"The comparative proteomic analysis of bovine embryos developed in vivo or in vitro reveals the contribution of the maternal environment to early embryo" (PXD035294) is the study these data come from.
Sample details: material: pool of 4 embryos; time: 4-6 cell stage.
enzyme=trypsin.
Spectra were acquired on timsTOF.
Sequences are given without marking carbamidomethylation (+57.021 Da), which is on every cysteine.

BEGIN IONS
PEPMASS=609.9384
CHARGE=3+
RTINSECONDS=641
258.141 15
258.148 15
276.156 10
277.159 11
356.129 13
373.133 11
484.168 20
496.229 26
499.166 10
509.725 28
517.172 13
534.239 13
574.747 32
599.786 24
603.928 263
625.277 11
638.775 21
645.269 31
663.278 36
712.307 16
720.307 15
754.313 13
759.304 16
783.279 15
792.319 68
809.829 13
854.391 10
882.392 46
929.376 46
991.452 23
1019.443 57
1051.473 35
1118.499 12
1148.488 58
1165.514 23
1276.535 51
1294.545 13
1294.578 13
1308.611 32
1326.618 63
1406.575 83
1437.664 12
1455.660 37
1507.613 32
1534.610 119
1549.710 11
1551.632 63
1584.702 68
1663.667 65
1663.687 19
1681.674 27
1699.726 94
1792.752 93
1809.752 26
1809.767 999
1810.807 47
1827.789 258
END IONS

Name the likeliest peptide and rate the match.
QDEEQRLHEEEEEK
How sure: 99%

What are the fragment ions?
- 258.141: y2-H2O
- 276.156: y2
- 373.133: b3
- 484.168: b4-H2O
- 517.172: EEEE internal
- 534.239: y4
- 574.747: b9-NH3++
- 599.786: y9++
- 603.928: precursor-H2O+++
- 638.775: b10-H2O++
- 645.269: y5-H2O
- 663.278: y5
- 712.307: b11++
- 792.319: y6
- 882.392: b7-NH3
- 929.376: y7
- 1019.443: b8-NH3
- 1148.488: b9-NH3
- 1165.514: b9
- 1276.535: b10-H2O
- 1294.545: b10
- 1308.611: y10-H2O
- 1326.618: y10
- 1406.575: b11-NH3
- 1437.664: y11-H2O
- 1455.660: y11
- 1584.702: y12
- 1663.687: b13-H2O
- 1681.674: b13
- 1699.726: y13
- 1827.789: precursor

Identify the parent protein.
Calreticulin (CALR, P52193), residues 361 to 374.

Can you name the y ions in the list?
y2, y4, y5, y6, y7, y9, y10, y11, y12 and y13.